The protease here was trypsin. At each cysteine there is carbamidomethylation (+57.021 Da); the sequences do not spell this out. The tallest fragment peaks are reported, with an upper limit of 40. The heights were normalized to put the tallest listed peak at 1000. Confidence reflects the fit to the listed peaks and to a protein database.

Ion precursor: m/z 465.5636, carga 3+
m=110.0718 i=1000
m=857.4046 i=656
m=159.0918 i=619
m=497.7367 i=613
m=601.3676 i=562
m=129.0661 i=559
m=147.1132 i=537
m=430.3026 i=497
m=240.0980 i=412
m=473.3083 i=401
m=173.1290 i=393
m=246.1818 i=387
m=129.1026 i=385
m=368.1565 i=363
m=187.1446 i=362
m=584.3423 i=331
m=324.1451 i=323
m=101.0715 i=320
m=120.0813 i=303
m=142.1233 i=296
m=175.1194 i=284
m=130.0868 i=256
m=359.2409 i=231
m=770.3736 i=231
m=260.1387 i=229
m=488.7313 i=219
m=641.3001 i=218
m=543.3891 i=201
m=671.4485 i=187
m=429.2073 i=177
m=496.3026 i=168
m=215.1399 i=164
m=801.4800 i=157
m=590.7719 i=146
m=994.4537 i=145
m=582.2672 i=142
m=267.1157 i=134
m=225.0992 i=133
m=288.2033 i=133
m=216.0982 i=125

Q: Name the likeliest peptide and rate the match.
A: ITWHSNCHALR (99%)

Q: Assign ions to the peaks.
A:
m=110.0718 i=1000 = imm. H
m=857.4046 i=656 = y7
m=159.0918 i=619 = imm. W
m=497.7367 i=613 = y8^2+
m=601.3676 i=562 = ?
m=129.0661 i=559 = ?
m=147.1132 i=537 = ?
m=430.3026 i=497 = ?
m=240.0980 i=412 = ?
m=473.3083 i=401 = ?
m=173.1290 i=393 = ?
m=246.1818 i=387 = ?
m=129.1026 i=385 = ?
m=368.1565 i=363 = ?
m=187.1446 i=362 = a2
m=584.3423 i=331 = ?
m=324.1451 i=323 = int WH
m=101.0715 i=320 = ?
m=120.0813 i=303 = ?
m=142.1233 i=296 = ?
m=175.1194 i=284 = y1
m=130.0868 i=256 = ?
m=359.2409 i=231 = y3
m=770.3736 i=231 = y6
m=260.1387 i=229 = ?
m=488.7313 i=219 = y8-H2O^2+
m=641.3001 i=218 = y10^2+
m=543.3891 i=201 = ?
m=671.4485 i=187 = ?
m=429.2073 i=177 = y7^2+
m=496.3026 i=168 = y4
m=215.1399 i=164 = b2
m=801.4800 i=157 = ?
m=590.7719 i=146 = y9^2+
m=994.4537 i=145 = ?
m=582.2672 i=142 = y9-NH3^2+
m=267.1157 i=134 = ?
m=225.0992 i=133 = int HS
m=288.2033 i=133 = y2
m=216.0982 i=125 = ?

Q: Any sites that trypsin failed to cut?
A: There are none.

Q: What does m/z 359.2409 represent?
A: At m/z 359.2409: y3, corresponding to the last 3 residues (ALR), charge 1+.

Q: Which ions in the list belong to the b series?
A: b2.